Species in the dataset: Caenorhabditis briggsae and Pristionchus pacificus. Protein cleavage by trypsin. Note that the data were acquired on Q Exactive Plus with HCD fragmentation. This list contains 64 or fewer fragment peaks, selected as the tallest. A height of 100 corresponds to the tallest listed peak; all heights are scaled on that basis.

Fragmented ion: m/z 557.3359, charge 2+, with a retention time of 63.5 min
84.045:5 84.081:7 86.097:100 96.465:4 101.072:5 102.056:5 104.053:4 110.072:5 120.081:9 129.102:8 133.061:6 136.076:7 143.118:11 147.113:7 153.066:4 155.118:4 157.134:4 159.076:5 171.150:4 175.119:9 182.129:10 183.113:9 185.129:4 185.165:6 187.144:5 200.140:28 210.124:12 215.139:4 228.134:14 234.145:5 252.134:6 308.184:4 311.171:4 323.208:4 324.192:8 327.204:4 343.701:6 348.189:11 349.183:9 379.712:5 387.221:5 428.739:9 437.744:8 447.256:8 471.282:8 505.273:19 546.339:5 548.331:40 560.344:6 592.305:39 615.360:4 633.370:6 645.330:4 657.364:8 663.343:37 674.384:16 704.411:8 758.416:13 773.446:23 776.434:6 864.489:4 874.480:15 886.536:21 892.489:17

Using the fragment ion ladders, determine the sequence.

Charge 2+ and m/z 557.3359 put the neutral mass of the precursor at 1112.657 Da.

The y series goes from the C-terminus, and its starting value is water plus a proton (19.018):
y1 147.113: +128.095 = K
y2 234.145: +87.032 = S
y3 348.189: +114.044 = N
y4 447.256: +99.067 = V
y5 560.344: +113.088 = L/I
y6 674.384: +114.040 = N
y7 773.446: +99.062 = V
y8 886.536: +113.090 = L/I
Interval from the last y ion to the full peptide (MH+): 227.13 = maybe A + R, or L/I + N, or Q + V; order not shown

Partial sequence: {227.13}LVNLVNSK. I and L are not distinguished.

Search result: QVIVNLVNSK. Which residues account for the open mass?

227.13 Da is QV, whose residues add up to 227.127.
Calculated mass 1112.655 Da; observed 1112.657 Da.

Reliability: 0.99
Assigned peaks: 84.045 Imm-Q-17, 84.081 Imm-K-17, 86.097 Imm-L/I, 101.072 a1, 129.102 y1-18, 147.113 y1, 200.140 a2, 210.124 b2-18, 228.134 b2, 234.145 y2, 323.208 b3-18, 324.192 b3-17, 327.204 internal IVN, 348.189 y3, 447.256 y4, 548.331 precursor-18(2+), 560.344 y5, 674.384 y6, 773.446 y7, 886.536 y8